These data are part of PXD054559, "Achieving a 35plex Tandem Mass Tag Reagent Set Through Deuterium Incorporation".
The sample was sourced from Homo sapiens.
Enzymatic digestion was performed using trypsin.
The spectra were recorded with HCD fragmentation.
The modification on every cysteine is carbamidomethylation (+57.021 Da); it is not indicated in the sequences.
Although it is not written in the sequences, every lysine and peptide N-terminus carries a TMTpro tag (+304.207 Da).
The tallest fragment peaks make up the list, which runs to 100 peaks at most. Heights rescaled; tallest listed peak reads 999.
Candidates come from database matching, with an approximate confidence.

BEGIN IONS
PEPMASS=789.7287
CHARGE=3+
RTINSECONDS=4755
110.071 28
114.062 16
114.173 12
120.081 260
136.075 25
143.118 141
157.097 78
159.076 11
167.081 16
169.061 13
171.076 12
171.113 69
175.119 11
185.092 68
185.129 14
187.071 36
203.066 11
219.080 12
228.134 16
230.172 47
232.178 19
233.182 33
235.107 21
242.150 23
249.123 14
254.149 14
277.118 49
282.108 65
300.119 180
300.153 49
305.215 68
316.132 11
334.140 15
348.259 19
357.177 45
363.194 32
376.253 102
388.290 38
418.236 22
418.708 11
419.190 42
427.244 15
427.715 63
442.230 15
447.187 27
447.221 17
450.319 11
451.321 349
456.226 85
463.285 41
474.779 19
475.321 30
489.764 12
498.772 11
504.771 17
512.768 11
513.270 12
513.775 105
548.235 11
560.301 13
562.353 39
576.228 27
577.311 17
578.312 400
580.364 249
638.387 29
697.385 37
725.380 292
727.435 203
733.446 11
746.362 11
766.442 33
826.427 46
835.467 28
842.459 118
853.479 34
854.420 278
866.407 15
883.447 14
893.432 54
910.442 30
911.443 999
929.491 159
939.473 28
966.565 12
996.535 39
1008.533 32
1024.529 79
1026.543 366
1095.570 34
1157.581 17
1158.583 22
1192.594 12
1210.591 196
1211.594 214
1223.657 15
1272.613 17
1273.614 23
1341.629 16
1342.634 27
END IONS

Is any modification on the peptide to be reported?
None to report.

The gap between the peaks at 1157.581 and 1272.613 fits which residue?
gap=115.032; residue=aspartate (D); residue mass=115.027

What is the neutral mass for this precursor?
By the relation M = (m/z − 1.00728) × 3, M is 2366.164 Da.

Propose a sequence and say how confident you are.
ASDFEGIADMPSDFEK (0.99)

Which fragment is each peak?
| m/z | ion |
|---|---|
| 451.321 | y(1) |
| 580.364 | y(2) |
| 727.435 | y(3) |
| 842.459 | y(4) |
| 929.491 | y(5) |
| 1026.543 | y(6) |
| 513.775 | y(6)++ |
| 1157.581 | y(7) |
| 1272.613 | y(8) |
| 376.253 | b(1) |
| 463.285 | b(2) |
| 578.312 | b(3) |
| 725.380 | b(4) |
| 854.420 | b(5) |
| 911.443 | b(6) |
| 1024.529 | b(7) |
| 1095.570 | b(8) |
| 1210.591 | b(9) |
| 1341.629 | b(10) |
| 562.353 | y(2)-H2O |
| 1008.533 | y(6)-H2O |
| 504.771 | y(6)-H2O++ |
| 560.301 | b(3)-H2O |
| 893.432 | b(6)-H2O |
| 1192.594 | b(9)-H2O |
| 348.259 | a(1) |
| 697.385 | a(4) |
| 826.427 | a(5) |
| 883.447 | a(6) |
| 996.535 | a(7) |
| 143.118 | int(GI-CO) |
| 157.097 | int(PS-CO) |
| 159.076 | int(EG-CO) |
| 167.081 | int(PS-H2O) |
| 169.061 | int(EG-H2O) |
| 171.113 | int(GI) |
| 185.092 | int(PS) |
| 185.129 | int(IA) |
| 187.071 | int(EG) |
| 203.066 | int(SD) |
| 242.150 | int(GIA) |
| 249.123 | int(FE-CO) |
| 277.118 | int(FE) |
| 282.108 | int(PSD-H2O) |
| 300.119 | int(PSD) |
| 300.153 | int(EGI) |
| 316.132 | int(MPS) |
| 334.140 | int(FEG) |
| 357.177 | int(GIAD) |
| 447.187 | int(PSDF) |
| 447.221 | int(FEGI) |
| 576.228 | int(PSDFE) |
| 120.081 | imm(F) |
| 305.215 | cleaved tag |
| 1158.583 | y(7) 13C |
| 1211.594 | b(9) 13C |
| 1273.614 | y(8) 13C |

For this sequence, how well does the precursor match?
Calculated m/z: 789.7272; error: +1.9 ppm.

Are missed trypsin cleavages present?
No missed sites.

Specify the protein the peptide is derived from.
5'-3' exoribonuclease 2 (XRN2, Q9H0D6), residues 572 to 587.

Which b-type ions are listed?
b1, b2, b3, b4, b5, b6, b7, b8, b9 and b10.